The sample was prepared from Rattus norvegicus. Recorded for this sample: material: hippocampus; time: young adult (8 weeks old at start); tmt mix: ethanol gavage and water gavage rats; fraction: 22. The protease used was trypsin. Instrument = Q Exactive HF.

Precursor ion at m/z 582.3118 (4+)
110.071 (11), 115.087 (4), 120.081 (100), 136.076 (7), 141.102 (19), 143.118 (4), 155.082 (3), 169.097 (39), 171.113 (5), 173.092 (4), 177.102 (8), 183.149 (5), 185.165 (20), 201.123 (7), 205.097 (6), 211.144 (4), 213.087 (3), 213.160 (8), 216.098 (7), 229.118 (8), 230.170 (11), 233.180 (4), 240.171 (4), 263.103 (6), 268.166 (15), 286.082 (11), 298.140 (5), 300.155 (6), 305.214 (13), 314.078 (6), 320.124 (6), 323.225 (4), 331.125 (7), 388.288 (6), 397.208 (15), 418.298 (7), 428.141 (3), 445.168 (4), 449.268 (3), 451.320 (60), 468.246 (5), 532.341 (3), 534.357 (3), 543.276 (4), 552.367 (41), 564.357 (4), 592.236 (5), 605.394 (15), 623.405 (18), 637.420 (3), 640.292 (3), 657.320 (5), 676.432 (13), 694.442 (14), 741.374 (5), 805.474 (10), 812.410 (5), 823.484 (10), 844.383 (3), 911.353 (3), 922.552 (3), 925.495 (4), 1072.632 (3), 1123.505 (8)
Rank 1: LVSQDNFGFDLPAVEAATK[TMTpro]
Confidence in the match: 99%
Next best: -
Formula: C99[13C]7H165N23[15N]2O33; Precursor mass error: +0.2 ppm; Explained intensity: 81%; Backbone bonds with an ion: 10 of 18; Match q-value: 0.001; Organism: Rattus norvegicus; Stretches of unproven order: L1-V2, S3-D5, F7-D10, L11-A13
Fragment matches: 451.320 is y1, 552.367 is y2, 623.405 is y3, 694.442 is y4, 823.484 is y5, 922.552 is y6, 213.160 is b2, 543.276 is b5, 657.320 is b6, 1123.505 is b10, 534.357 is y2-H2O, 605.394 is y3-H2O, 676.432 is y4-H2O, 805.474 is y5-H2O, 1072.632 is y8-H2O, 640.292 is b6-NH3, 844.383 is b8-NH3, 185.165 is a2, 141.102 is internal-PA-CO, 143.118 is internal-AV-CO, 155.082 is internal-AT-H2O, 169.097 is internal-PA, 171.113 is internal-AV, 173.092 is internal-AT, 177.102 is internal-FG-CO, 183.149 is internal-LP-CO, 201.123 is internal-DL-CO, 205.097 is internal-FG, 211.144 is internal-LP, 216.098 is internal-SQ, 229.118 is internal-DL, 263.103 is internal-FD, 268.166 is internal-PAV, 300.155 is internal-AVE, 320.124 is internal-GFD, 331.125 is internal-SQD, 397.208 is internal-DLPA, 445.168 is internal-SQDN, 468.246 is internal-PAVEA, 120.081 is F immonium, 305.214 is cleaved tag